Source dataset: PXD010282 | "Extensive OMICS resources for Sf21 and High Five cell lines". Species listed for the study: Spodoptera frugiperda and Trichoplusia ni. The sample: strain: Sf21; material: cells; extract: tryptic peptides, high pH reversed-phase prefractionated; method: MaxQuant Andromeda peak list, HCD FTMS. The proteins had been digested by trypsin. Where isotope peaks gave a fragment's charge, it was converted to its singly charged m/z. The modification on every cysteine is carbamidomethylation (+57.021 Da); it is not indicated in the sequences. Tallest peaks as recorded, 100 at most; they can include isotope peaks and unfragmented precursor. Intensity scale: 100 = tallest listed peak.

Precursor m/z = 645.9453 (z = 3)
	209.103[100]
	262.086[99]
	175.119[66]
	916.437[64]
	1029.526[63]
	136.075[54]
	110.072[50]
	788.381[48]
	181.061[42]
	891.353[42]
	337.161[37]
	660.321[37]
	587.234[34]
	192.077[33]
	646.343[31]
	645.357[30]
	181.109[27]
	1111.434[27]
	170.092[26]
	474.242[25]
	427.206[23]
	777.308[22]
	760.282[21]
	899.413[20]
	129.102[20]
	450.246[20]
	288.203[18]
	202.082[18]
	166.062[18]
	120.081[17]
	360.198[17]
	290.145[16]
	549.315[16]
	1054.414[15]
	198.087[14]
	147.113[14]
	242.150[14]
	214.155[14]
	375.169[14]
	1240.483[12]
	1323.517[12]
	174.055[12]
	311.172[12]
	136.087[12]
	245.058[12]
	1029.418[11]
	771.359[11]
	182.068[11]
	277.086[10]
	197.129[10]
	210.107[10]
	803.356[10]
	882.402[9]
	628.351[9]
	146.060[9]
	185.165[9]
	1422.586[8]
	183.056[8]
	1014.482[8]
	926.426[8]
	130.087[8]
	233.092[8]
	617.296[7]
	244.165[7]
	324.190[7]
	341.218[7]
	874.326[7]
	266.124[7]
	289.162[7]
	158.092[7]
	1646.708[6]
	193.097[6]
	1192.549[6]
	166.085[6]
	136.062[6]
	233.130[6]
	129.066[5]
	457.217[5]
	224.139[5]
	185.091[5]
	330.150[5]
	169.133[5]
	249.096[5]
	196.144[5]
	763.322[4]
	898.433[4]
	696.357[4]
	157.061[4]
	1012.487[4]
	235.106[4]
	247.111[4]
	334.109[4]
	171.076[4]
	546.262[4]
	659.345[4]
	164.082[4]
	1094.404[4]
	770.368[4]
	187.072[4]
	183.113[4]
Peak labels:
175.12	y1
290.15	y2
427.21	y3
587.23	y4
777.31	y5
891.35	y6
1054.41	y7
1111.43	y8
1240.48	y9
209.10	b2
337.16	b3
450.25	b4
549.32	b5
696.36	b6
882.40	b8
158.09	y1-NH3
760.28	y5-NH3
874.33	y6-NH3
1094.40	y8-NH3
1323.52	y10-CH4SO
1422.59	y11-CH4SO
181.11	a2
334.11	int M(+15.99)EG
341.22	int QLV
360.20	int LVM(+15.99)
110.07	imm H
136.08	imm Y
210.11	b2 M+1
Rank 1: AHQLVM(+15.99)EGYNW(+3.99)CHDR (probable, 90%)
Modifications: oxidation on M6 and oxidation to kynurenine on W11
Elemental formula: C81H118N26O26S2
Precursor mass error: -0.6 ppm
Intensity explained: 40%
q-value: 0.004
Order not fixed by the main ion series: A1-H2